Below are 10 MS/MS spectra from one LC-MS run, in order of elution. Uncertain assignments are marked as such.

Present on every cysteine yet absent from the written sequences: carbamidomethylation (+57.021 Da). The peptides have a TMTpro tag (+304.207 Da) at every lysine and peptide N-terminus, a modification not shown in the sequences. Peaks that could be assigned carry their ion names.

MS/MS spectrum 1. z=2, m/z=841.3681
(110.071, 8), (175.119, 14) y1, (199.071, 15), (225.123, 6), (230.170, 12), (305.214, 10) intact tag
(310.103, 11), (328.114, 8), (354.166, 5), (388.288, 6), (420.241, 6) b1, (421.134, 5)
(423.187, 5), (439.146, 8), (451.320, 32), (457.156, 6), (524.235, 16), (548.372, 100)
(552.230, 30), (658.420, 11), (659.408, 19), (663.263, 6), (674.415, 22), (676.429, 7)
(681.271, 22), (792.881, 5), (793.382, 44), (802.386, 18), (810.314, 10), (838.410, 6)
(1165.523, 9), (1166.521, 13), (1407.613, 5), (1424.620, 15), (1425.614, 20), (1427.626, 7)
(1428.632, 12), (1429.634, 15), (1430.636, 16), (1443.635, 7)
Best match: DES[+79.9663]EGEEFTVR - very low or DESEGEEFT[+79.9663]VR - very low
Measured neutral mass: 1680.722 Da

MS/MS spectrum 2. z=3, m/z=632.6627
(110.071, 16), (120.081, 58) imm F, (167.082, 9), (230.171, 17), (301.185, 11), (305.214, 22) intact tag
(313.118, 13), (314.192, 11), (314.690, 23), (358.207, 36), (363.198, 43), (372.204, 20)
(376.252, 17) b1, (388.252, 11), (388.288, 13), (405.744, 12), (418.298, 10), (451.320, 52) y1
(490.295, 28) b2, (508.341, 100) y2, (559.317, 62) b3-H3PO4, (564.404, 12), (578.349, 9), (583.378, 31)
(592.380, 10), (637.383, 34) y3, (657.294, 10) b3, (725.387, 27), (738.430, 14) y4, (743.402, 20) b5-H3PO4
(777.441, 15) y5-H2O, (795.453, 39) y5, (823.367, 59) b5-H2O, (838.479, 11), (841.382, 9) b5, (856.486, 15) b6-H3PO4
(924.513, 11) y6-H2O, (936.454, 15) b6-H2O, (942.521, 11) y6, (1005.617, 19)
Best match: ANS[+79.9663]PSLFGTEGK - high
Molecular formula: C68[13C]14H133N16[15N]4O28P
Share of listed intensity explained: 62%
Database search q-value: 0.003
Measured neutral mass: 1894.966 Da

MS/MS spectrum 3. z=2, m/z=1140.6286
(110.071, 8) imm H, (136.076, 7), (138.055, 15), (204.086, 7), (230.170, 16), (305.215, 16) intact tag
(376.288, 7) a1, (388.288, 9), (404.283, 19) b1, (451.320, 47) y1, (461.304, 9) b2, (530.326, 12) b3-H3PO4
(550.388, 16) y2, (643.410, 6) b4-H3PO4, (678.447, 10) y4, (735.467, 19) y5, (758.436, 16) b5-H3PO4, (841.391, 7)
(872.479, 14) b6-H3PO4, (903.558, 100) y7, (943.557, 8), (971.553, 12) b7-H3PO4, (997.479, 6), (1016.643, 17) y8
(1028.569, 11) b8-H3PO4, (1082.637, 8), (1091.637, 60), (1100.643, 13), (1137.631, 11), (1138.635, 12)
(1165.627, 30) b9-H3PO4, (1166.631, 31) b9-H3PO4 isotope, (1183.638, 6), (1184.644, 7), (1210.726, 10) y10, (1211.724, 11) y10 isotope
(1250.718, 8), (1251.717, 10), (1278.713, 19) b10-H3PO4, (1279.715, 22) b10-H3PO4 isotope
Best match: VGS[+79.9663]LDNVGHLPAGGAVK at M+1 - high
Molecular formula: C85[13C]14H166N23[15N]4O31P
Share of listed intensity explained: 69%
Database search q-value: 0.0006
Measured neutral mass: 2279.243 Da (M+1 peak)

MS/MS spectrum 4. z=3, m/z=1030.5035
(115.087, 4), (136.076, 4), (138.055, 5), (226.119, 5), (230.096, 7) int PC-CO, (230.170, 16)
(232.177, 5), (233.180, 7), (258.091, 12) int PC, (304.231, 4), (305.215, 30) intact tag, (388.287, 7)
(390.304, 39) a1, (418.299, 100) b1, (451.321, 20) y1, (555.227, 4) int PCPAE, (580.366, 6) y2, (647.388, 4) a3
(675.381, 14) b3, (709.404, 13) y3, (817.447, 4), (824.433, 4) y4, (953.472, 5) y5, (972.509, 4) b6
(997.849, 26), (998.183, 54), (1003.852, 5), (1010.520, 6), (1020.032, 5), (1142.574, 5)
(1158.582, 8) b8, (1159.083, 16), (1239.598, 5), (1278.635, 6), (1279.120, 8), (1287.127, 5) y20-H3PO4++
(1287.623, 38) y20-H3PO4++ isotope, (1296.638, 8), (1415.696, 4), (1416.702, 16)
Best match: LPCPAEGEAELELRVS[+79.9663]EDEEK at M+1 - fairly high
Molecular formula: C116[13C]14H213N28[15N]4O49PS
Share of listed intensity explained: 58%
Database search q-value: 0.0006
Measured neutral mass: 3088.489 Da (M+1 peak)

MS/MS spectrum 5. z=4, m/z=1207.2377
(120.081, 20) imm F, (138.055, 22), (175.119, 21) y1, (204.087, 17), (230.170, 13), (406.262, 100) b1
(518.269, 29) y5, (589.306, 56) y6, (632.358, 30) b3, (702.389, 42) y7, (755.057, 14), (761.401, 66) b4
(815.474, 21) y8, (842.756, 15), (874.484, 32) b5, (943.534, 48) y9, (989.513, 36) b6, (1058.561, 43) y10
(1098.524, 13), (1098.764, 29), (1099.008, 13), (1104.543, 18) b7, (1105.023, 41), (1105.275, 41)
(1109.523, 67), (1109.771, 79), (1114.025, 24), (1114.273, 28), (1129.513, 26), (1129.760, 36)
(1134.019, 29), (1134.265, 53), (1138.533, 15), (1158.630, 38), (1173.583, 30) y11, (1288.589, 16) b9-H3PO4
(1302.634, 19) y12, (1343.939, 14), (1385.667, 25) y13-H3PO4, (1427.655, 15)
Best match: TPEELDDS[+79.9663]DFETEDFDVRS[+79.9663]RTS[+79.9663]VQT[+79.9663]EDDQLIAGQSAR - very low or TPEELDDS[+79.9663]DFETEDFDVRSRT[+79.9663]S[+79.9663]VQT[+79.9663]EDDQLIAGQSAR - very low or TPEELDDS[+79.9663]DFET[+79.9663]EDFDVRSRTS[+79.9663]VQT[+79.9663]EDDQLIAGQSAR - very low or TPEELDDS[+79.9663]DFETEDFDVRS[+79.9663]RT[+79.9663]SVQT[+79.9663]EDDQLIAGQSAR - very low
Measured neutral mass: 4824.922 Da

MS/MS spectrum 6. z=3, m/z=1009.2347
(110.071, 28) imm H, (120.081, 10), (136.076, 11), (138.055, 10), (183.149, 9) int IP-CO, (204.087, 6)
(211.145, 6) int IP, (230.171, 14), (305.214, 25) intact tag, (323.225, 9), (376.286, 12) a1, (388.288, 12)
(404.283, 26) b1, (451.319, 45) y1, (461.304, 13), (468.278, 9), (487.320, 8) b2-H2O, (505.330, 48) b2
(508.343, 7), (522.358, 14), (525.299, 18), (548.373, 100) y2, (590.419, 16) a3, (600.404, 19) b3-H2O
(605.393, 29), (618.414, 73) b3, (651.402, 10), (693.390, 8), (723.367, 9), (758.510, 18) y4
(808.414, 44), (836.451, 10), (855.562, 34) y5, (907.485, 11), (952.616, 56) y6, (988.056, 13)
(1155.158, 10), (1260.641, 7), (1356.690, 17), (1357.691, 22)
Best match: VTIPPPSSSVAISNHVT[+79.9663]PPPIPK at M+2 - very low or VTIPPPS[+79.9663]SSVAISNHVTPPPIPK at M+2 - very low or VTIPPPSS[+79.9663]SVAISNHVTPPPIPK at M+2 - very low or VTIPPPSSS[+79.9663]VAISNHVTPPPIPK at M+2 - very low
Measured neutral mass: 3024.682 Da (M+2 peak)

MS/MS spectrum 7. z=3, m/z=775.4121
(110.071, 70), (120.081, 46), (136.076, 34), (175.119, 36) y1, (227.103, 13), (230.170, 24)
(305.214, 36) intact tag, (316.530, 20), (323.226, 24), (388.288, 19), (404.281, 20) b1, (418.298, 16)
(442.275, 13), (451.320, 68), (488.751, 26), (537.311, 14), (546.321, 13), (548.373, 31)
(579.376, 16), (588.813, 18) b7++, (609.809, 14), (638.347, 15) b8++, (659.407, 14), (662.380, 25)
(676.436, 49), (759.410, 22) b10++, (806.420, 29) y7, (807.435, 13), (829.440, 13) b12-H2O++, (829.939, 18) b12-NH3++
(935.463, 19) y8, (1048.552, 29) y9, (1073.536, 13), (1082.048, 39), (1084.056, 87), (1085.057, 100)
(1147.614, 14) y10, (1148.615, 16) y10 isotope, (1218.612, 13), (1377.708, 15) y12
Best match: VQREETEVLEASLCSLR at M+1 - fairly high
Molecular formula: C91[13C]7H168N26[15N]2O34S
Share of listed intensity explained: 27%
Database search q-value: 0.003
Measured neutral mass: 2323.214 Da (M+1 peak)

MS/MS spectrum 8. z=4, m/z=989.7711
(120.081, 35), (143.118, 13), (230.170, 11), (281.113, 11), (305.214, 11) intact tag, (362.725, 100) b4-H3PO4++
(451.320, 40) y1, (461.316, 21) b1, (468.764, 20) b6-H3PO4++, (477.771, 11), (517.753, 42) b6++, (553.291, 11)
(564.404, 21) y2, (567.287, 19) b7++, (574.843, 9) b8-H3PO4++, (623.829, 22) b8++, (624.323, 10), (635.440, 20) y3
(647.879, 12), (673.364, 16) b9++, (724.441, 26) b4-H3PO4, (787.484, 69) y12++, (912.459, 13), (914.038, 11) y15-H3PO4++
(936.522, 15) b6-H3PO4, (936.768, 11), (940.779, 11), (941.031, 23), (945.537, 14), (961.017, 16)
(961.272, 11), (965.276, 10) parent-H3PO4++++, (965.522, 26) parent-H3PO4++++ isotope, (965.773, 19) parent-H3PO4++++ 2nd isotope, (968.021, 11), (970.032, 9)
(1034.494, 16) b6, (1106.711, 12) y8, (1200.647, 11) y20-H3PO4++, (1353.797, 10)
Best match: RPPS[+79.9663]PDVIVLSDNEQPSS[+79.9663]PRVN[+0.9840]GLTTVALK - fairly high
Molecular formula: C154[13C]14H283N41[15N]4O59P2
Share of listed intensity explained: 69%
Measured neutral mass: 3955.055 Da

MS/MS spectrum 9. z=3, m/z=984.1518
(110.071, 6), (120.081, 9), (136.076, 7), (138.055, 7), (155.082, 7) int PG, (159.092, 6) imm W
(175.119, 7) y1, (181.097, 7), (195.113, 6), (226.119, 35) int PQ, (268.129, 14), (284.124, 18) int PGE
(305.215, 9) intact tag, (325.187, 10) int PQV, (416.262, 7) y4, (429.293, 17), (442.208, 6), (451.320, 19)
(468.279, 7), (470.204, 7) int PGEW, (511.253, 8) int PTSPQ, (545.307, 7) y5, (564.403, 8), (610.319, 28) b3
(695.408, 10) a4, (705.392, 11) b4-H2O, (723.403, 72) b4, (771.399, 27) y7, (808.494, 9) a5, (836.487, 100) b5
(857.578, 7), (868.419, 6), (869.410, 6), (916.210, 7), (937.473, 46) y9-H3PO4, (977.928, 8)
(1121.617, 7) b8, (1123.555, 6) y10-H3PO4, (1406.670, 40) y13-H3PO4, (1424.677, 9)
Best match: SMSLIPTSPQVPGEWPS[+79.9663]PEELGAR at M+1 - fairly high
Molecular formula: C121[13C]7H203N30[15N]2O43PS
Share of listed intensity explained: 75%
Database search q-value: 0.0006
Measured neutral mass: 2949.434 Da (M+1 peak)

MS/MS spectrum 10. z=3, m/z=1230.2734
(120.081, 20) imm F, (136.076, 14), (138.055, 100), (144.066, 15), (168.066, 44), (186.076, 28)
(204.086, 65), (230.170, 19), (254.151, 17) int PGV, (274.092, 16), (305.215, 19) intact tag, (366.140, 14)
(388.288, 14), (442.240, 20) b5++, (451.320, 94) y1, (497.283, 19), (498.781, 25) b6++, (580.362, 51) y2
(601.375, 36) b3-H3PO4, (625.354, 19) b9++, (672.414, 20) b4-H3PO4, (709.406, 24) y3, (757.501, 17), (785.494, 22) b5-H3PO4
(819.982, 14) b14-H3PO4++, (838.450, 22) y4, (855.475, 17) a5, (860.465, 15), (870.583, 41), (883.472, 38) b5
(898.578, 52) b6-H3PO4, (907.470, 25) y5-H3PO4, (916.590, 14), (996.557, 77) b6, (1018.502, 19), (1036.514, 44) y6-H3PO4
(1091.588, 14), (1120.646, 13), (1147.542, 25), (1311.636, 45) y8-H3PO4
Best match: RAS[+79.9663]AILPGVLGSETLSNEVFQES[+79.9663]EEEK at M+1 - fairly high or RAS[+79.9663]AILPGVLGSETLSN[+0.9840]EVFQES[+79.9663]EEEK - very low
Molecular formula: C141[13C]14H255N35[15N]4O59P2
Share of listed intensity explained: 58%
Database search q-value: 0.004
Measured neutral mass: 3687.798 Da (M+1 peak)

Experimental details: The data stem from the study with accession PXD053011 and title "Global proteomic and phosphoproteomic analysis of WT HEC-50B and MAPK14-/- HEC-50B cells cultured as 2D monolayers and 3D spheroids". The sample was sourced from Homo sapiens. The sample: strain: HEC-50B; material: cells; time: 12 days culture; extract: phosphopeptides (Fe-NTA enrichment); mixed conditions: wild type and MAPK14 knockout, 2D monolayer and 3D spheroid; fraction: 1. The protease used was trypsin. MS2 spectra: HCD, acquired on Orbitrap Exploris 480.